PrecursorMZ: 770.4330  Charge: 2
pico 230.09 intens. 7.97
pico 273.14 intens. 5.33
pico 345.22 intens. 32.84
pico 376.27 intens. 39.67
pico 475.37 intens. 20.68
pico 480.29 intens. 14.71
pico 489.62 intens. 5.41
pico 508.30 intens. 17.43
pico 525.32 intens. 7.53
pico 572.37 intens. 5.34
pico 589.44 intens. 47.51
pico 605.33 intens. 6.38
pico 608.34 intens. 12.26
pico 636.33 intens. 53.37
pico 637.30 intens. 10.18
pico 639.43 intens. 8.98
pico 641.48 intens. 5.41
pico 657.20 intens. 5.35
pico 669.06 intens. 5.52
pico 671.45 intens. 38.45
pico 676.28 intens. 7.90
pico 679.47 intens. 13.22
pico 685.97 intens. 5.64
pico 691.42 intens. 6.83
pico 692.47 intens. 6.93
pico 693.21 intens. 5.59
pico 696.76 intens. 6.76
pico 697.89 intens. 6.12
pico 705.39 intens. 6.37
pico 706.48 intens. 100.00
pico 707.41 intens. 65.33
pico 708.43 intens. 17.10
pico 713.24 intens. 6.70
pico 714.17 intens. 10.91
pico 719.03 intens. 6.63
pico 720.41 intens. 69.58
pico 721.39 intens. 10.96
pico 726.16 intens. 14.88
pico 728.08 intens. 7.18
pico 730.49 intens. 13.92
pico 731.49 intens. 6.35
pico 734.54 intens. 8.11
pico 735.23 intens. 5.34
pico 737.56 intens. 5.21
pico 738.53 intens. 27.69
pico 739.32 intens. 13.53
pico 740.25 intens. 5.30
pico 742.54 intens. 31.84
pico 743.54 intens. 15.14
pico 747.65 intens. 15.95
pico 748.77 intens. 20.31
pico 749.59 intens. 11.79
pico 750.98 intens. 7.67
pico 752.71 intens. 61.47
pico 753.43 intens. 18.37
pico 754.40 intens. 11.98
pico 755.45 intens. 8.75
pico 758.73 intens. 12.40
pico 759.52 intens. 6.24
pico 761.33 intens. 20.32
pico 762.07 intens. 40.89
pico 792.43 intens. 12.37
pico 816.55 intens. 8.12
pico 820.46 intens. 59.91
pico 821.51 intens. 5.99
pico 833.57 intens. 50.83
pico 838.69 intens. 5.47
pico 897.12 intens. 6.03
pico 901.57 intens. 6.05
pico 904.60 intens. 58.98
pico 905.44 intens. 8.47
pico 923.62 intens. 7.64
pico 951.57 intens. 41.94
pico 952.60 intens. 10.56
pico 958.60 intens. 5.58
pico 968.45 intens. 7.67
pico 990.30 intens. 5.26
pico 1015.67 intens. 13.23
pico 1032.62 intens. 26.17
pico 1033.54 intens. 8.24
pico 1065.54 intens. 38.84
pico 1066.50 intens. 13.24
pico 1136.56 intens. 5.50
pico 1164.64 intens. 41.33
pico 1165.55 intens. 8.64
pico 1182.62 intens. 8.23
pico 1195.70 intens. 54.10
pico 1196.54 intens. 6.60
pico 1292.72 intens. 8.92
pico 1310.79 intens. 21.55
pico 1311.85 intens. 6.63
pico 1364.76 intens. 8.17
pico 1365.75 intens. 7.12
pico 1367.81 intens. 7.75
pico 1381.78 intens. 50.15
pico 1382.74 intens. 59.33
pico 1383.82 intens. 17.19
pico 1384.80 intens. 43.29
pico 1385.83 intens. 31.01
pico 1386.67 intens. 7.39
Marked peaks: 376.27 (y1 +K(+229.16)), 475.37 (y2 +V), 589.44 (y3 +N), 720.41 (y4 +M), 833.57 (y5 +L), 904.60 (y6 +A), 1032.62 (y7 +Q), 1195.70 (y8 +Y), 345.22 (b1 +(+229.16)-D), 508.30 (b2 +Y), 636.33 (b3 +Q), 820.46 (b5 +AL), 951.57 (b6 +M), 1065.54 (b7 +N), 1164.64 (b8 +V), 572.37 (y3-NH3), 816.55 (y5-NH3), 1015.67 (y7-NH3), 480.29 (a2), 608.34 (a3), 792.43 (a5), 761.33 (parent-H2O(2+)), 637.30 (b3 M+1), 721.39 (y4 M+1), 821.51 (b5 M+1), 905.44 (y6 M+1), 952.60 (b6 M+1), 1033.54 (y7 M+1), 1066.50 (b7 M+1), 1165.55 (b8 M+1), 1196.54 (y8 M+1)
Peptide: (+229.16)-DYQALMNVK(+229.16)
Estimated confidence: confident
Close rivals: none close
Modified residues: a TMT 6/10/11-plex tag on the N-terminus and a TMT 6/10/11-plex tag on K9
Formula: C63[13C]8H116N14[15N]2O19S
Calculated monoisotopic mass: 1538.8532 Da
Precursor error: -1.2 ppm
Bonds covered: 8 of 8
Protein: Keratin, type II cytoskeletal 4 (Krt4, P07744)
Position in protein: 430-438
Taxon: Mus musculus
Residues the ladder does not order: none

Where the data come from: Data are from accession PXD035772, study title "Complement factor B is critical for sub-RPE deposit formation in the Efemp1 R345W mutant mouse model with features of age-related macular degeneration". The sample was obtained from Mus musculus. Digestion enzyme: trypsin. Tandem mass spectra were obtained on Orbitrap Fusion Lumos by means of CID fragmentation. Low-resolution MS/MS; allow 0.5 m/z on fragment masses.